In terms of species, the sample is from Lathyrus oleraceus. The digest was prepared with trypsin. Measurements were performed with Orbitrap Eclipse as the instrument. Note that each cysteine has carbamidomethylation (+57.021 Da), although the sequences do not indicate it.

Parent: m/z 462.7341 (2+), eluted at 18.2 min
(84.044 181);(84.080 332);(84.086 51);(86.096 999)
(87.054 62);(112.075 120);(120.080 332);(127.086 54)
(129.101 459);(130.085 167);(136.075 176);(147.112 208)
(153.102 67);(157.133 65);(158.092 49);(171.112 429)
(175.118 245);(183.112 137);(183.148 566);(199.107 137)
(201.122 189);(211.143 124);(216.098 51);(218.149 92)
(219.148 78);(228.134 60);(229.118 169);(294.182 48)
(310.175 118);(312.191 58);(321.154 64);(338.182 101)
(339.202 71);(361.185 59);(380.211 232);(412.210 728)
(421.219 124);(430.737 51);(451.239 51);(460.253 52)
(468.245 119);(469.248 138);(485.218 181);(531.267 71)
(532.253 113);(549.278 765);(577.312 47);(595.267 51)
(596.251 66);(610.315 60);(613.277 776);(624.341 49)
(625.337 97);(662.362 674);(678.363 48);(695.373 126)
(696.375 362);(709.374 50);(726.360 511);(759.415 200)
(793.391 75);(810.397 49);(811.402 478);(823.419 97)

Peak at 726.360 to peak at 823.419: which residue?
Between the peaks lies a gap of 97.059, matching proline (P), for which the residue mass is 97.053.

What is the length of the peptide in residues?
Residue count: 7.

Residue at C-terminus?
Arginine (R).

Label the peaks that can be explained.
175.118 -> y(1), 338.182 -> y(2), 485.218 -> y(3), 613.277 -> y(4), 726.360 -> y(5), 823.419 -> y(6), 412.210 -> y(6) 2+, 199.107 -> b(2), 312.191 -> b(3), 158.092 -> y(1)-NH3, 321.154 -> y(2)-NH3, 421.219 -> y(3)-CH4SO, 549.278 -> y(4)-CH4SO, 595.267 -> y(4)-H2O, 596.251 -> y(4)-NH3, 662.362 -> y(5)-CH4SO, 759.415 -> y(6)-CH4SO, 380.211 -> y(6)-CH4SO 2+, 294.182 -> b(3)-H2O, 171.112 -> a(2), 430.737 -> prec-CH4SO 2+, 339.202 -> PIQ internal, 84.044 -> Imm-Q-NH3, 86.096 -> Imm-L/I, 136.075 -> Imm-Y

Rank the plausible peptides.
TPIQM[Oxidation]YR, probability 99%

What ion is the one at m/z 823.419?
m/z 823.419: y(6), the last 6 residues (PIQMYR), charge 1+.